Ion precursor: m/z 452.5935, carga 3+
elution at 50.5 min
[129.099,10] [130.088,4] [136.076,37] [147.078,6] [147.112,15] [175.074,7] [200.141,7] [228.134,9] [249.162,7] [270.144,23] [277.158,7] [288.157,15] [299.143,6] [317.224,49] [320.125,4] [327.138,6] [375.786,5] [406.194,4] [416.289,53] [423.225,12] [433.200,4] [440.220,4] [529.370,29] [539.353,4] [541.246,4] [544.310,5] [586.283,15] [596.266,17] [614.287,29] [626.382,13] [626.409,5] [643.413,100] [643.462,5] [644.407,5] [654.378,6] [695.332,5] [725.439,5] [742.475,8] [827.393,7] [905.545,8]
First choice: SSLYYVNLVGIK (99%)
Modified residues: none; Theoretical neutral mass: 1354.7497 Da; Precursor mass error: +6.6 ppm; Intensity explained: 82%; Cleavages seen: 9 of 11; Observed mass: 1354.759 Da; Order not fixed by the main ion series: G10-I11
Peak assignments: {"y6": 643.413, "y4": 416.289, "y3": 317.224, "imm(Y)": 136.076, "y5": 529.370, "b5": 614.287, "b3-H2O": 270.144, "b5-H2O": 596.266, "y1": 147.112, "b3": 288.157, "a5": 586.283, "y6-NH3": 626.382, "int NL": 228.134, "y7": 742.475, "y8": 905.545, "b7": 827.393, "b2": 175.074, "int NL-CO": 200.141, "a2": 147.078, "b6-H2O": 695.332, "y1-NH3": 130.088, "b4-H2O": 433.200, "int LYY": 440.220}

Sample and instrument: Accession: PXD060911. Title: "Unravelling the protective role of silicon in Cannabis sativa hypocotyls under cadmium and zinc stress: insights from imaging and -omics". Taxon: Cannabis sativa. Sample details: material: hypocotyl; treatment: cadmium + silicon. The digestion used trypsin. For these measurements the instrument was TripleTOF 6600 and fragmentation was done by CID.